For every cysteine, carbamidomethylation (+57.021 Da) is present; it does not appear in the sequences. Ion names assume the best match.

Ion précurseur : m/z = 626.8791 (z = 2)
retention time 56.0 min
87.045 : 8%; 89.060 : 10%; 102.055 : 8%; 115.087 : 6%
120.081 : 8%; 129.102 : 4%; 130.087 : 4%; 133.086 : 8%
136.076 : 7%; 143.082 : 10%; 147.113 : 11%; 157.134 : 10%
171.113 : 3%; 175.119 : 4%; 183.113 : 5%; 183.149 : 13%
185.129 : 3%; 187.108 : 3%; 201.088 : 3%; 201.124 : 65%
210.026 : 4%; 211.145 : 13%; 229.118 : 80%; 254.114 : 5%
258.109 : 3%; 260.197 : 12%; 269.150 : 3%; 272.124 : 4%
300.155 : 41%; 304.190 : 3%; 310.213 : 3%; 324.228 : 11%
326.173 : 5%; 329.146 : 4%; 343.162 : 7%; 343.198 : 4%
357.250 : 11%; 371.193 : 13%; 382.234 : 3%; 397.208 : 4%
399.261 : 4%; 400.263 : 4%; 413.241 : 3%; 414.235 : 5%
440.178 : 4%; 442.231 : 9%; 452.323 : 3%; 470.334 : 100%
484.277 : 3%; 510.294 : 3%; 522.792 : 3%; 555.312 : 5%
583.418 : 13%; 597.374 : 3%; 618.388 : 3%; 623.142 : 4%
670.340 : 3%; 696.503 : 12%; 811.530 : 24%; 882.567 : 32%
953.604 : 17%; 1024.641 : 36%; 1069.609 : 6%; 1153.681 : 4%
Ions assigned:
| m/z | ion |
|---|---|
| 147.113 | y1 |
| 260.197 | y2 |
| 470.334 | y4 |
| 583.418 | y5 |
| 696.503 | y6 |
| 811.530 | y7 |
| 882.567 | y8 |
| 953.604 | y9 |
| 1024.641 | y10 |
| 1153.681 | y11 |
| 229.118 | b2 |
| 300.155 | b3 |
| 371.193 | b4 |
| 442.231 | b5 |
| 670.340 | b7 |
| 129.102 | y1-H2O |
| 130.087 | y1-NH3 |
| 452.323 | y4-H2O |
| 201.124 | a2 |
| 343.198 | a4 |
| 414.235 | a5 |
| 115.087 | internal-AA-CO |
| 143.082 | internal-AA |
| 183.149 | internal-IP-CO |
| 201.088 | internal-EA |
| 211.145 | internal-IP |
| 254.114 | internal-EAA-H2O |
| 258.109 | internal-AAD |
| 272.124 | internal-EAA |
| 324.228 | internal-LIP |
| 329.146 | internal-AAAD |
| 343.162 | internal-EAAA |
| 413.241 | internal-ADLI |
| 102.055 | imm. E |
Putative IDs:
#1 VEAAADLIPILK 0.99
Modifications: none
Chemical formula: C58H101N13O17
Calculated mass: 1251.7438 Da
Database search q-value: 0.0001
Source protein: Acetolactate synthase (ilvB, P73918)
Organism: Synechocystis sp.
Measured neutral mass: 1251.744 Da

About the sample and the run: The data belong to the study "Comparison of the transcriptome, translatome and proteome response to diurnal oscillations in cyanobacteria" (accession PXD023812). The sample is from Synechocystis sp. PCC 6803 substr. GT-I. Recorded for this sample: strain: PCC 6803 substrain GT-I; material: cells; medium: BG-11; setting: turbidostat photobioreactor, artificial day-night light regime, 7% CO2. The proteins underwent trypsin digestion. Run on Q Exactive HF, fragmented with HCD.